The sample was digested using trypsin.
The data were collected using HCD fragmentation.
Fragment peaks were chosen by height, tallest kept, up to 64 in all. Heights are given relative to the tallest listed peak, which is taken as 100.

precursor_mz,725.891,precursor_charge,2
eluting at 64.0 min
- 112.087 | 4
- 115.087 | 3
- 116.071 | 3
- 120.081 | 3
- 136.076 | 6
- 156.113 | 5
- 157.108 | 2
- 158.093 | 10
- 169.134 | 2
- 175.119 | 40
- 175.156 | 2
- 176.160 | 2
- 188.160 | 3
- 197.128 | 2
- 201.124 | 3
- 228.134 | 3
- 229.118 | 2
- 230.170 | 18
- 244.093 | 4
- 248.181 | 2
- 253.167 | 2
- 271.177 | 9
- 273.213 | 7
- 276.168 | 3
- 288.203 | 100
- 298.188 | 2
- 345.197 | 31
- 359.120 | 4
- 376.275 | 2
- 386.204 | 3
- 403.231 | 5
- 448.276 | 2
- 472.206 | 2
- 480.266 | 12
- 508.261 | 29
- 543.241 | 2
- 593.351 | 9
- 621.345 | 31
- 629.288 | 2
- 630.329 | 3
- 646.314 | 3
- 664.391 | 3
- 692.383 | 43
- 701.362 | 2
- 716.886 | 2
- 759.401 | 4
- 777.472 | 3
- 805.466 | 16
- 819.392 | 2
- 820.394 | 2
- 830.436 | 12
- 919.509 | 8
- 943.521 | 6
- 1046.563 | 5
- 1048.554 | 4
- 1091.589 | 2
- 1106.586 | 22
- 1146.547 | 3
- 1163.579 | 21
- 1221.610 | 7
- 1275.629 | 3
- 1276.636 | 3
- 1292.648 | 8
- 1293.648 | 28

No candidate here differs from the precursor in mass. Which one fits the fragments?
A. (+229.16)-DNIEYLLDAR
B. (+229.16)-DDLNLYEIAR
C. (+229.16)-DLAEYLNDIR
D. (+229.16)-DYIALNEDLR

D

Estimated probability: 0.95
Identified fragments:
- y1+, 175.119
- y2+, 288.203
- y3+, 403.231
- y5+, 646.314
- y6+, 759.401
- y7+, 830.436
- y8+, 943.521
- y9+, 1106.586
- b1+, 345.197
- b2+, 508.261
- b3+, 621.345
- b4+, 692.383
- b5+, 805.466
- b6+, 919.509
- b7+, 1048.554
- b8+, 1163.579
- y1-H2O+, 157.108
- y1-NH3+, 158.093
- y2-NH3+, 271.177
- y3-NH3+, 386.204
- y5-NH3+, 629.288
- b8-NH3+, 1146.547
- a2+, 480.266
- a3+, 593.351
- a4+, 664.391
- a5+, 777.472
- prec-H2O++, 716.886
- int DL-CO, 201.124
- int LN, 228.134
- int DL, 229.118
- int NE, 244.093
- int NED, 359.120
- int LNED, 472.206
- R-NH3 immonium, 112.087
- Y immonium, 136.076
- tag ion, 230.170